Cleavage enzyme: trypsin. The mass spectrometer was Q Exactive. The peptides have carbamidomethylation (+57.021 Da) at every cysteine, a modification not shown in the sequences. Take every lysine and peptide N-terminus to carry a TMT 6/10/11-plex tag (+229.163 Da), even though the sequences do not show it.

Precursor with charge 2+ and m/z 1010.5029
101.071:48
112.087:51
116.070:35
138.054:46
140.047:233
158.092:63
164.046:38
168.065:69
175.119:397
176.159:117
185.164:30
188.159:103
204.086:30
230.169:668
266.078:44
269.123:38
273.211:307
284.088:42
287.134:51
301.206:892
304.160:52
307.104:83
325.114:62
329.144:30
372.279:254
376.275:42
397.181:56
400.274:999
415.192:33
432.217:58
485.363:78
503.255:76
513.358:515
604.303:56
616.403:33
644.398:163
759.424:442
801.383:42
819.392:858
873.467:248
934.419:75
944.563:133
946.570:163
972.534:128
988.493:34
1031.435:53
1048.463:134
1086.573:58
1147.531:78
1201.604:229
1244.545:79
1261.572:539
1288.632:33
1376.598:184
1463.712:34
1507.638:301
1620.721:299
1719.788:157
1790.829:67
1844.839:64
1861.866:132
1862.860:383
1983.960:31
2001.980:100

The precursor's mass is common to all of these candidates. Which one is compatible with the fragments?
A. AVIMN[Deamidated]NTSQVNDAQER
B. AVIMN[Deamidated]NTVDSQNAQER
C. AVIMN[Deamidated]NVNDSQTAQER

Option: C; peptide: AVIMN[Deamidated]NVNDSQTAQER.

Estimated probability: 99%
Peaks accounted for: y1 175.119; y2 304.160; y3 432.217; y4 503.255; y5 604.303; y7 819.392; y8 934.419; y9 1048.463; y10 1147.531; y11 1261.572; y12 1376.598; y13 1507.638; y14 1620.721; y15 1719.788; b1 301.206; b2 400.274; b3 513.358; b4 644.398; b5 759.424; b6 873.467; b7 972.534; b8 1086.573; b9 1201.604; b10 1288.632; y1-NH3 158.092; y2-NH3 287.134; y3-NH3 415.192; y7-H2O 801.383; y9-NH3 1031.435; y11-NH3 1244.545; a1 273.211; a2 372.279; a3 485.363; a4 616.403; int. N[Deamidated]NV 329.144; imm. Q 101.071; imm. R-NH3 112.087; tag ion 230.169